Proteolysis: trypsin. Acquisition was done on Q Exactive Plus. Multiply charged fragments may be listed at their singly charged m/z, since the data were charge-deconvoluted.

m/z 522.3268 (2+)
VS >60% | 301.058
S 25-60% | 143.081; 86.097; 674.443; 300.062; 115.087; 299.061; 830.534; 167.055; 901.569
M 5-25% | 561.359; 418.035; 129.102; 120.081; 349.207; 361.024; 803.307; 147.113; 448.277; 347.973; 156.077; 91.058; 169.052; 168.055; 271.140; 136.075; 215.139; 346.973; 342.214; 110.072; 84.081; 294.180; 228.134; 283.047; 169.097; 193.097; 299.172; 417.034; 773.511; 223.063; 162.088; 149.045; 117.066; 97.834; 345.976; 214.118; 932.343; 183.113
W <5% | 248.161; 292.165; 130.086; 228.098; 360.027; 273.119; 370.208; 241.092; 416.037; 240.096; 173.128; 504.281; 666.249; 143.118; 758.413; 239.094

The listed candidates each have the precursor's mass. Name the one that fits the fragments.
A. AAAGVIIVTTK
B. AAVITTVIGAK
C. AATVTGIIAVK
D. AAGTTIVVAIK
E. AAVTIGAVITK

The answer is A.

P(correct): 99%
Peaks accounted for: 147.113 [y1]; 248.161 [y2]; 349.207 [y3]; 448.277 [y4]; 561.359 [y5]; 674.443 [y6]; 773.511 [y7]; 830.534 [y8]; 901.569 [y9]; 143.081 [b2]; 214.118 [b3]; 271.140 [b4]; 370.208 [b5]; 129.102 [y1-H2O]; 130.086 [y1-NH3]; 115.087 [a2]; 342.214 [a5]; 228.134 [internal-AGV]; 299.172 [internal-AAGV]; 84.081 [immonium K-NH3]; 86.097 [immonium L/I]